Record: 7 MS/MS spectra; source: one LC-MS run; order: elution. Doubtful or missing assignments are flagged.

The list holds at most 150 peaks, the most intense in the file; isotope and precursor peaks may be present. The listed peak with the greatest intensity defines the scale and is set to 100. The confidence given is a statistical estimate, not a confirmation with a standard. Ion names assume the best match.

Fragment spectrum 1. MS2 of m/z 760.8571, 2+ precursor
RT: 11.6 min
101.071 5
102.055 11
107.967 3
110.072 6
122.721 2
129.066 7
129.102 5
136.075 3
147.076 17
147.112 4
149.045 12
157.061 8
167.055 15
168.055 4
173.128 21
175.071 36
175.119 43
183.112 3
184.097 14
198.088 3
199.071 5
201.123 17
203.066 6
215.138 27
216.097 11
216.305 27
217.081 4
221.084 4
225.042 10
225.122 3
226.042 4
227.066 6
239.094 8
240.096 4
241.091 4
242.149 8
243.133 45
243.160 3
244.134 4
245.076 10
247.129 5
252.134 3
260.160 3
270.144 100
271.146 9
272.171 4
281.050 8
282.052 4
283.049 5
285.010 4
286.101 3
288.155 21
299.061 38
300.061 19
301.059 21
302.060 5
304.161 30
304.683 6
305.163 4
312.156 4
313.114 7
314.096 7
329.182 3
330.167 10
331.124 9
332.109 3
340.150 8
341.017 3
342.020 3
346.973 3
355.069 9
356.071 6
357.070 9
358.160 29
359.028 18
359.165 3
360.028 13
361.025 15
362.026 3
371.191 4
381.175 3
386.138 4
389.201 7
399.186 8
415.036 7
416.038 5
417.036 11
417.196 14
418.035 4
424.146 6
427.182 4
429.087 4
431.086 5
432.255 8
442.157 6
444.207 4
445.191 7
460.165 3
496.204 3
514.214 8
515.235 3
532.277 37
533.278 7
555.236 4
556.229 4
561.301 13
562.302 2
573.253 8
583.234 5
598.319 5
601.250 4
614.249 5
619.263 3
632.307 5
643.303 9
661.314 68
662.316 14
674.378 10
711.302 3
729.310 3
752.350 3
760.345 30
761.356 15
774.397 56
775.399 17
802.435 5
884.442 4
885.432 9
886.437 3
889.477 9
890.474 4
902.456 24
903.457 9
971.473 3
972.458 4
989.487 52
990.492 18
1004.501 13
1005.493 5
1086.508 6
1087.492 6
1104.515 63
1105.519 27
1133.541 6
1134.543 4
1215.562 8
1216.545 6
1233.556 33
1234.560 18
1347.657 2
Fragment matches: [(175.119, "y1 +R"), (304.161, "y2 +E"), (532.277, "y3 +K(+100.02)"), (661.314, "y4 +E"), (774.397, "y5 +I"), (902.456, "y6 +Q"), (989.487, "y7 +S"), (1104.515, "y8 +D"), (1233.556, "y9 +E"), (175.071, "b2 +SS"), (288.155, "b3 +L"), (417.196, "b4 +E"), (643.303, "y4-H2O"), (884.442, "y6-H2O"), (885.432, "y6-NH3"), (971.473, "y7-H2O"), (972.458, "y7-NH3"), (1086.508, "y8-H2O"), (1087.492, "y8-NH3"), (157.061, "b2-H2O"), (270.144, "b3-H2O"), (399.186, "b4-H2O"), (514.214, "b5-H2O"), (601.250, "b6-H2O"), (729.310, "b7-H2O"), (147.076, "a2"), (260.160, "a3"), (389.201, "a4"), (173.128, "internal SL-CO"), (183.112, "internal SL-H2O"), (198.088, "internal SQ-H2O"), (201.123, "internal SL"), (203.066, "internal DS"), (215.138, "internal LE-CO"), (216.097, "internal SQ"), (217.081, "internal ED-CO"), (225.122, "internal LE-H2O"), (227.066, "internal ED-H2O"), (242.149, "internal QI"), (243.133, "internal LE"), (245.076, "internal ED"), (312.156, "internal SLE-H2O"), (313.114, "internal DSQ-H2O"), (314.096, "internal EDS-H2O"), (329.182, "internal SQI"), (330.167, "internal SLE"), (331.124, "internal DSQ"), (332.109, "internal EDS"), (340.150, "internal EK(+100.02)-H2O"), (358.160, "internal EK(+100.02)"), (371.191, "internal QIE"), (444.207, "internal DSQI"), (445.191, "internal SLED"), (460.165, "internal EDSQ"), (101.071, "imm(Q)"), (102.055, "imm(E)"), (244.134, "internal LE 13C"), (271.146, "b3-H2O 13C"), (305.163, "y2 13C"), (359.165, "internal EK(+100.02) 13C"), (533.278, "y3 13C"), (662.316, "y4 13C"), (775.399, "y5 13C"), (886.437, "y6-NH3 13C"), (903.457, "y6 13C"), (990.492, "y7 13C"), (1105.519, "y8 13C"), (1234.560, "y9 13C")]
Leading candidate: SSLEDSQIEK(+100.02)ER
Probability: 0.90
Observed mass: 1519.700 Da
Peptide ends: one end was not made by the enzyme

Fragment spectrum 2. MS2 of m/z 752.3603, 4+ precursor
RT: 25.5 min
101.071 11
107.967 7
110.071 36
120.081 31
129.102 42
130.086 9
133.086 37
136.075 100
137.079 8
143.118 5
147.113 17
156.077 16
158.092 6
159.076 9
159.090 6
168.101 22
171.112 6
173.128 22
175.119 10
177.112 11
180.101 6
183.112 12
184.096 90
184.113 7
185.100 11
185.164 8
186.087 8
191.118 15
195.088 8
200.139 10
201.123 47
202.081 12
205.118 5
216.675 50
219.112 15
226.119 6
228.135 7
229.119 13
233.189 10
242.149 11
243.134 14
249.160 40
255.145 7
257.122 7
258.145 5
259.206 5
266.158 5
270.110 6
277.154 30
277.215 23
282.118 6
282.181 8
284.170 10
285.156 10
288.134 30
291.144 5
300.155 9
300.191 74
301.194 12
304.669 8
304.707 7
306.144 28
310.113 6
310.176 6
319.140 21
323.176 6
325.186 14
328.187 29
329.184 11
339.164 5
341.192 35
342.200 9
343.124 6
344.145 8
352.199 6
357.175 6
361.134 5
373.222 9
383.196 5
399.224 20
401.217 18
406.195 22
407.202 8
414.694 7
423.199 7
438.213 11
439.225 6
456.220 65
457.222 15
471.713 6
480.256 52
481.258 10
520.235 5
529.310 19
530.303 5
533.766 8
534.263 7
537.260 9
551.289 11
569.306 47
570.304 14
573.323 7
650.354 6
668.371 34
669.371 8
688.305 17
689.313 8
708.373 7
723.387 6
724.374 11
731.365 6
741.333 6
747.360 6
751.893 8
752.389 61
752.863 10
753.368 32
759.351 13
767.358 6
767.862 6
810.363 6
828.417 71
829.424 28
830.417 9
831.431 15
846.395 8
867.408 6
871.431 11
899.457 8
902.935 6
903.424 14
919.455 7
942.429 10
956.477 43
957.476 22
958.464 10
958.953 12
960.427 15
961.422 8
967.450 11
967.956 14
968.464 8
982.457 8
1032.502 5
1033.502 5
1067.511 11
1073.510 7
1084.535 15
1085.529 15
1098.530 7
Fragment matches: [(147.113, "y1 +K"), (284.170, "y2 +H"), (341.192, "y3 +G"), (456.220, "y4 +N(+0.98)"), (569.306, "y5 +I"), (285.156, "y5^2"), (668.371, "y6 +V"), (831.431, "y7 +Y"), (1032.502, "y9 +NS"), (767.358, "y13^2"), (867.408, "y15^2 +SI"), (902.935, "y16^2 +A"), (967.450, "y17^2 +E"), (328.187, "b2 +K(+100.02)V"), (399.224, "b3 +A"), (688.305, "b6 +SSD"), (759.351, "b7 +A"), (846.395, "b8 +S"), (960.427, "b9 +N"), (1073.510, "b10 +I"), (537.260, "b10^2"), (129.102, "y1-H2O"), (130.086, "y1-NH3"), (438.213, "y4-H2O"), (958.464, "y17-H2O^2"), (958.953, "y17-NH3^2"), (310.176, "b2-H2O"), (741.333, "b7-H2O"), (414.694, "b8-H2O^2"), (942.429, "b9-H2O"), (471.713, "b9-H2O^2"), (201.123, "a1"), (300.191, "a2"), (258.145, "internal VAS"), (310.113, "internal N(+0.98)GH"), (339.164, "internal NIE-H2O"), (357.175, "internal NIE"), (361.134, "internal ASSD"), (423.199, "internal IN(+0.98)GH"), (110.071, "imm(H)"), (136.075, "imm(Y)"), (137.079, "imm(Y) 13C"), (301.194, "a2 13C"), (457.222, "y4 13C"), (669.371, "y6 13C"), (689.313, "b6 13C"), (767.862, "y13^2 13C"), (961.422, "b9 13C"), (967.956, "y17^2 13C"), (968.464, "y17^2 13C2"), (1033.502, "y9 13C")]
Leading candidate: K(+100.02)VASSDASNIEASIKEEDNSYVIN(+0.98)GHK
Probability: 0.40
Lower-ranked matches: something else (prob. 0.60)
Observed mass: 3005.412 Da

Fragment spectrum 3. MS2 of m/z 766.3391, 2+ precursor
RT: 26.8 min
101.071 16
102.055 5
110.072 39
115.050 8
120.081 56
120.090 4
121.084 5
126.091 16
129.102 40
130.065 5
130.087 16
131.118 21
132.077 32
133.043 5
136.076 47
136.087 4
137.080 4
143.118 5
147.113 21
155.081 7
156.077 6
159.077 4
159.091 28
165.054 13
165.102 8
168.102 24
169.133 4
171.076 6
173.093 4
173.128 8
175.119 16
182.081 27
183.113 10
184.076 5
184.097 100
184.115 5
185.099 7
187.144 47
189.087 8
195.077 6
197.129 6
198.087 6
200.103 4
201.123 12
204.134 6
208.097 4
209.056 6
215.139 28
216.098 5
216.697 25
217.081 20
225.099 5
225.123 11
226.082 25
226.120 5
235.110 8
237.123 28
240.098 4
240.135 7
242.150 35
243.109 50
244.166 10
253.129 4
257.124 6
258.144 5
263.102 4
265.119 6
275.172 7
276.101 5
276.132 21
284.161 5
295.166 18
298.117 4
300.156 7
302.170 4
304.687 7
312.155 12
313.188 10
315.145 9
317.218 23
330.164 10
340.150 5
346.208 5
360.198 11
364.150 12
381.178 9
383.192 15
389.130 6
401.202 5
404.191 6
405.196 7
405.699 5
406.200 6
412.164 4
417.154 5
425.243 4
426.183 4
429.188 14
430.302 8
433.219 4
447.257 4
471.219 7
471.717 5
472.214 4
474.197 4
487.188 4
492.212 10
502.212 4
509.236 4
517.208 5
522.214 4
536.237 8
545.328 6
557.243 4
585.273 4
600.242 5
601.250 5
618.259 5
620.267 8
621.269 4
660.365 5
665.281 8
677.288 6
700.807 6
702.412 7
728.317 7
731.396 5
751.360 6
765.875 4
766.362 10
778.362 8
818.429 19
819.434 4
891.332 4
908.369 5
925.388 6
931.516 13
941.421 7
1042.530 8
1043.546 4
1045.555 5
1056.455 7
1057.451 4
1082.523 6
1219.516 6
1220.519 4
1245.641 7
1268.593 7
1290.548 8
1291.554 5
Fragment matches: [(182.081, "y1 +Y"), (295.166, "y2 +L"), (217.081, "b2 +TD"), (364.150, "b3 +F"), (492.212, "b4 +Q"), (620.267, "b5 +Q"), (677.288, "b6 +G"), (474.197, "b4-H2O"), (891.332, "b8-NH3"), (1219.516, "b10-H2O"), (189.087, "a2"), (101.071, "imm(Q)"), (120.081, "imm(F)"), (133.043, "imm(C(cam))"), (136.076, "imm(Y)"), (121.084, "imm(F) 13C"), (137.080, "imm(Y) 13C"), (621.269, "b5 13C"), (1220.519, "b10-H2O 13C")]
Leading candidate: TDFQQGC(+57.02)AK(+100.02)TLY
Probability: 0.75
Lower-ranked matches: something else (prob. 0.25)
Observed mass: 1530.664 Da

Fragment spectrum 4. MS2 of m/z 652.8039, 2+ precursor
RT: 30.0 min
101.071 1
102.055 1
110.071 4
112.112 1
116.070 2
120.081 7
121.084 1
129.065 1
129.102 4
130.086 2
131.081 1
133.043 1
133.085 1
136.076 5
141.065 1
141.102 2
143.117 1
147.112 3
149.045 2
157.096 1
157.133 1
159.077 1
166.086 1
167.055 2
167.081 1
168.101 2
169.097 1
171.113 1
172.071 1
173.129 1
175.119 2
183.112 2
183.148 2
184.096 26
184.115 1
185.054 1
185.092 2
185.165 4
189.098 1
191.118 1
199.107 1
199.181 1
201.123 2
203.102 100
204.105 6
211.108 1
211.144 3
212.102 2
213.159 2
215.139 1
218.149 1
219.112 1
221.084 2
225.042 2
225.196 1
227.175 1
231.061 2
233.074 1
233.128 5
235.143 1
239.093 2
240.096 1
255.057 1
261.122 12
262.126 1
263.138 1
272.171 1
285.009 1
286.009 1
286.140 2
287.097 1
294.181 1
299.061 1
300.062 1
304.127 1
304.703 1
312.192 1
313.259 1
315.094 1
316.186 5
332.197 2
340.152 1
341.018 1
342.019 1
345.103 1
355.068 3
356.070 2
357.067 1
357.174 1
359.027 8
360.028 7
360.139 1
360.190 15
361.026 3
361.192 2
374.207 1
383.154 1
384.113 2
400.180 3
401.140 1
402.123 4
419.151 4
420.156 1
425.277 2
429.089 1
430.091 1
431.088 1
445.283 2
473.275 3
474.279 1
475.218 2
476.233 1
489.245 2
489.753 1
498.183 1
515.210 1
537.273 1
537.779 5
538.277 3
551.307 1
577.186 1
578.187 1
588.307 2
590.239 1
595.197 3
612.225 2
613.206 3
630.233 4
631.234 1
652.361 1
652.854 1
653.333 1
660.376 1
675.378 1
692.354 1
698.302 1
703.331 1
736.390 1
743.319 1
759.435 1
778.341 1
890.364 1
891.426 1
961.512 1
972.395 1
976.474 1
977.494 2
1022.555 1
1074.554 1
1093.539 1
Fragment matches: [(203.102, "y2 +PS"), (316.186, "y3 +L"), (675.378, "y6 +PYV"), (1074.554, "y9 +NGK(+100.02)"), (537.779, "y9^2"), (231.061, "b2 +DD"), (345.103, "b3 +N"), (402.123, "b4 +G"), (630.233, "b5 +K(+100.02)"), (185.092, "y2-H2O"), (384.113, "b4-H2O"), (612.225, "b5-H2O"), (613.206, "b5-NH3"), (972.395, "b8-NH3"), (172.071, "internal NG"), (183.148, "internal LP-CO"), (185.165, "internal VL-CO"), (211.144, "internal LP"), (213.159, "internal VL"), (233.128, "internal PY-CO"), (235.143, "internal YV-CO"), (261.122, "internal PY"), (263.138, "internal YV"), (286.140, "internal GK(+100.02)"), (287.097, "internal DNG"), (360.190, "internal PYV"), (400.180, "internal NGK(+100.02)"), (473.275, "internal PYVL"), (515.210, "internal DNGK(+100.02)"), (136.076, "imm(Y)"), (204.105, "y2 13C"), (262.126, "internal PY 13C"), (361.192, "internal PYV 13C"), (474.279, "internal PYVL 13C"), (538.277, "y9^2 13C"), (631.234, "b5 13C")]
Leading candidate: DDNGK(+100.02)PYVLPS
Probability: 0.90
Observed mass: 1303.593 Da
Peptide ends: one end was not made by the enzyme

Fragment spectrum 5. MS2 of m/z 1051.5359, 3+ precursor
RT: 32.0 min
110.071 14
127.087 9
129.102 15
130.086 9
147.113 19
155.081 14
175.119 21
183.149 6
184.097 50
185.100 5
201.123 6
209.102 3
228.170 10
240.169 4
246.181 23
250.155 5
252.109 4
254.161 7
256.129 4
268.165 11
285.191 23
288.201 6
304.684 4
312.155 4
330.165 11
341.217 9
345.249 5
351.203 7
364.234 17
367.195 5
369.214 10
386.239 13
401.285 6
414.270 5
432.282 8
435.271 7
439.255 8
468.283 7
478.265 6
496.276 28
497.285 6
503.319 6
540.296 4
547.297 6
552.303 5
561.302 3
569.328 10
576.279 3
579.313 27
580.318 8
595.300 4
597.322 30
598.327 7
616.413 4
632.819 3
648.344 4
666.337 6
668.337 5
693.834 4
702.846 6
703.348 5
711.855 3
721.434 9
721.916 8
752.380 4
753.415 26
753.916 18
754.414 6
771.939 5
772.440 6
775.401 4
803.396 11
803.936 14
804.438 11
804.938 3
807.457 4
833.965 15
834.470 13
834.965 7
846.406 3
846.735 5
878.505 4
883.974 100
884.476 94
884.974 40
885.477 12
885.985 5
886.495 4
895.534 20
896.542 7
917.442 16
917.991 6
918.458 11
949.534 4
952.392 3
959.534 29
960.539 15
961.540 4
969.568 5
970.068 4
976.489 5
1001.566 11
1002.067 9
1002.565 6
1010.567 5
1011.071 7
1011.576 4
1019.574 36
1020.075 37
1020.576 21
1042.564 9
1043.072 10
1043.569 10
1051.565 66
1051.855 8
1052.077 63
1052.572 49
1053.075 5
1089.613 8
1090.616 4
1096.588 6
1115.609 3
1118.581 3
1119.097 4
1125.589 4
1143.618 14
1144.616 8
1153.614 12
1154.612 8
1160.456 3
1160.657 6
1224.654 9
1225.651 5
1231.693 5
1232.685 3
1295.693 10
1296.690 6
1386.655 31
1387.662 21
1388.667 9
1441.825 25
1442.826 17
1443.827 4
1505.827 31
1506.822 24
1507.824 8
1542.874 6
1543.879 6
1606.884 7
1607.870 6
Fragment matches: [(147.113, "y1 +K"), (246.181, "y2 +V"), (345.249, "y3 +V"), (432.282, "y4 +S"), (503.319, "y5 +A"), (883.974, "y14^2"), (1118.581, "y19^2"), (364.234, "b3 +LLH"), (435.271, "b4 +A"), (595.300, "b5 +C(+57.02)"), (666.337, "b6 +A"), (803.396, "b7 +H"), (917.442, "b8 +N"), (1386.655, "b13"), (693.834, "b13^2"), (129.102, "y1-H2O"), (130.086, "y1-NH3"), (228.170, "y2-H2O"), (414.270, "y4-H2O"), (775.401, "a7"), (256.129, "internal PTG"), (312.155, "internal VDP"), (110.071, "imm(H)"), (884.476, "y14^2 13C"), (884.974, "y14^2 13C2"), (885.477, "y14^2 13C3"), (1387.662, "b13 13C"), (1388.667, "b13 13C2")]
Leading candidate: LLHAC(+57.02)AHNPTGVDPRPEQWK(+100.02)EIASVVK
Probability: 0.90
Observed mass: 3151.586 Da
Peptide ends: one end was not made by the enzyme

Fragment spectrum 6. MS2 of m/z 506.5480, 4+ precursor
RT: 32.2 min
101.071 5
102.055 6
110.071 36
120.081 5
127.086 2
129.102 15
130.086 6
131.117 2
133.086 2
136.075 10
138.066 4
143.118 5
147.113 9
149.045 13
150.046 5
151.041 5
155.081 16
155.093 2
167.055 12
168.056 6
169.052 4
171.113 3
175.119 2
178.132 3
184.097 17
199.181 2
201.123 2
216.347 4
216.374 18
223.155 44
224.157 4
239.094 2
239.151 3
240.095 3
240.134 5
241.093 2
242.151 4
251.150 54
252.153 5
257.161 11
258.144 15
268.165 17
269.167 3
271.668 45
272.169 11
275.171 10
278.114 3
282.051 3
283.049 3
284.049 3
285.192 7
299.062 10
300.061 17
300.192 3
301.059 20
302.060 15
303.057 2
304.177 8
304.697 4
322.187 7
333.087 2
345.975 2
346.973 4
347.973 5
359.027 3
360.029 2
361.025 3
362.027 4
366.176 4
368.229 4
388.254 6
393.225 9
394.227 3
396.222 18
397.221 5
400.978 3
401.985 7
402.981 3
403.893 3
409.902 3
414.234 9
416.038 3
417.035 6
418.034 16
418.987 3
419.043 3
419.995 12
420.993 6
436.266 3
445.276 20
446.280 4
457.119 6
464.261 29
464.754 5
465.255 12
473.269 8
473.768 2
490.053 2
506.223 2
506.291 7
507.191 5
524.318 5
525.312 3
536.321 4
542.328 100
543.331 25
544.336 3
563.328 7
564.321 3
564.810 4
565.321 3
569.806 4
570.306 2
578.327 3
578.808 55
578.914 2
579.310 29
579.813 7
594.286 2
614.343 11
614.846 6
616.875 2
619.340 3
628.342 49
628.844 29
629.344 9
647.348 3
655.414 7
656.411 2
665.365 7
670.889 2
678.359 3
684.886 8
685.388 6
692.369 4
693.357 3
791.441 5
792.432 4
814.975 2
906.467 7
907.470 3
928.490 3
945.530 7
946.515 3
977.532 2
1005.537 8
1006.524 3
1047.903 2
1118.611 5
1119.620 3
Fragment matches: [(147.113, "y1 +K"), (275.171, "y2 +Q"), (388.254, "y3 +L"), (445.276, "y4 +G"), (542.328, "y5 +P"), (271.668, "y5^2"), (655.414, "y6 +L"), (616.875, "y10^2"), (251.150, "b2 +HI"), (322.187, "b3 +A"), (393.225, "b4 +A"), (464.261, "b5 +A"), (563.328, "b6 +V"), (692.369, "b7 +E"), (791.441, "b8 +V"), (396.222, "b8^2"), (928.490, "b9 +H"), (464.754, "b9^2"), (578.808, "b10^2 +K(+100.02)"), (628.342, "b11^2 +V"), (684.886, "b12^2 +L"), (129.102, "y1-H2O"), (130.086, "y1-NH3"), (257.161, "y2-H2O"), (258.144, "y2-NH3"), (304.177, "b3-H2O"), (569.806, "b10-H2O^2"), (619.340, "b11-H2O^2"), (223.155, "a2"), (436.266, "a5"), (127.086, "internal PG-CO"), (143.118, "internal AV-CO"), (155.081, "internal PG"), (171.113, "internal AV"), (242.151, "internal LQ"), (268.165, "internal LPG"), (366.176, "internal HK(+100.02)"), (578.327, "internal HK(+100.02)VL"), (594.286, "internal EVHK(+100.02)"), (101.071, "imm(Q)"), (102.055, "imm(E)"), (110.071, "imm(H)"), (224.157, "a2 13C"), (252.153, "b2 13C"), (269.167, "internal LPG 13C"), (272.169, "y5^2 13C"), (394.227, "b4 13C"), (446.280, "y4 13C"), (543.331, "y5 13C"), (544.336, "y5 13C2"), (570.306, "b10-H2O^2 13C"), (579.310, "b10^2 13C"), (579.813, "b10^2 13C2"), (628.844, "b11^2 13C"), (629.344, "b11^2 13C2"), (685.388, "b12^2 13C")]
Leading candidate: HIAAAVEVHK(+100.02)VLLPGLQK
Probability: 0.90
Observed mass: 2022.163 Da
Peptide ends: one end was not made by the enzyme

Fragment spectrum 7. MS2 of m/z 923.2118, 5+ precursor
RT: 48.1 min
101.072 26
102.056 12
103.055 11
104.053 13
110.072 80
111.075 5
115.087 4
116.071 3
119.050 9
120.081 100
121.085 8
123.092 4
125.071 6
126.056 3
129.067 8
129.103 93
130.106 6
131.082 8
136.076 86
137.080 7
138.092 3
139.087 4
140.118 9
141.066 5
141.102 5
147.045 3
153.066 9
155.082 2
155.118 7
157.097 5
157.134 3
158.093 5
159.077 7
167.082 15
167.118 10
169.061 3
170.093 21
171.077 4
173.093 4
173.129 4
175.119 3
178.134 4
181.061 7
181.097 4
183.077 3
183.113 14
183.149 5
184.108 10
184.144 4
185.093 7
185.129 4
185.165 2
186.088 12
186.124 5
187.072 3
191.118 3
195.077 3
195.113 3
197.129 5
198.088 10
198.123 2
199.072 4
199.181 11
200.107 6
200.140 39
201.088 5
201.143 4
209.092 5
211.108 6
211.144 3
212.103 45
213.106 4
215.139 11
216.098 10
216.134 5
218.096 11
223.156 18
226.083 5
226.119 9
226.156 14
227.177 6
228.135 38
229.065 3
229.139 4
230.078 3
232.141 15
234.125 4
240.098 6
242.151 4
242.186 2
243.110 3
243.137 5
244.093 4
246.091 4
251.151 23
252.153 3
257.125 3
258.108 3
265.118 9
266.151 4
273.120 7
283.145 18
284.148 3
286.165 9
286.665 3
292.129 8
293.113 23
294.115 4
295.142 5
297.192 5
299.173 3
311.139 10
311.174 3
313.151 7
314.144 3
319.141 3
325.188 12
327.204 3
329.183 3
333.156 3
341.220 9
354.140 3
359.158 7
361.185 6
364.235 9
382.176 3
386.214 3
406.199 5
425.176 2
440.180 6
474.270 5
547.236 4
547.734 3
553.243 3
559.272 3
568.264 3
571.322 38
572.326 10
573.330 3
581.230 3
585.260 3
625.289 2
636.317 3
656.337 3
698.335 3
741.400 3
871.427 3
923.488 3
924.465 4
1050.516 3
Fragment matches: nothing assigned
Leading candidate: no peptide assigned
Observed mass: 4611.023 Da

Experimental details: Organism(s): Mus musculus. Experimental condition: strain: C57BL/6; material: brain tissue; treatment: sham (saline injection); time: 3 days after surgery; extract: succinyllysine-enriched peptides. The protease here was trypsin. Instrument = Q Exactive HF; fragmentation = HCD.